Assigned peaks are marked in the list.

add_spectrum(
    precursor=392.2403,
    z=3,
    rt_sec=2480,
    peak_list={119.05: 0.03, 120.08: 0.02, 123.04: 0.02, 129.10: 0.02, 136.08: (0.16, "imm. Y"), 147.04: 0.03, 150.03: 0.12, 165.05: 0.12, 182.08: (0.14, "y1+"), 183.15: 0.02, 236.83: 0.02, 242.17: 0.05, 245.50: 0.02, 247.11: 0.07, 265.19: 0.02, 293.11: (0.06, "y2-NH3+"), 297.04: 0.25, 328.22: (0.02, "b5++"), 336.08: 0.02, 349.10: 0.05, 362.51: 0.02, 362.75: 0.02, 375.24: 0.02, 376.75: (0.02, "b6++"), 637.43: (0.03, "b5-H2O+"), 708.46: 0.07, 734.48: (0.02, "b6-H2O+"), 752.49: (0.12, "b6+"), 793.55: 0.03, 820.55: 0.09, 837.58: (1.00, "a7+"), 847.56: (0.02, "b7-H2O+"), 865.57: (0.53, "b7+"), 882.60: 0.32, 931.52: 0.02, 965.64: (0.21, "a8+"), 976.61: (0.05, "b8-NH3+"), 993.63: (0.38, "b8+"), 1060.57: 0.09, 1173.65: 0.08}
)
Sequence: RKRLTPLQY
ID confidence: 0.99
Chemical formula: C53H91N17O13
Monoisotopic mass: 1173.6982 Da
Error: +0.7 ppm
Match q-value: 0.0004
Protein match: Methionine-R-sulfoxide reductase B3 (MSRB3, Q8IXL7)
Protein's organism: Homo sapiens
Neutral mass: 1173.699 Da

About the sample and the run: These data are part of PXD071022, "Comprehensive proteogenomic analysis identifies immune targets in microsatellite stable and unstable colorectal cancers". The biological material was derived from Homo sapiens. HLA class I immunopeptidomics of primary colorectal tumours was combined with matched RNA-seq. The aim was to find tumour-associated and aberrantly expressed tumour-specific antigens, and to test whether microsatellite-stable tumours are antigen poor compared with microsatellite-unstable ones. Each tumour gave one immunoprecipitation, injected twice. Sample conditions: material: primary tumor tissue (colon); clinical group: colorectal adenocarcinoma; extract: HLA class I peptides (W6/32 immunoprecipitation). The samples were not digested with a protease. The peptides were measured on Orbitrap Ascend.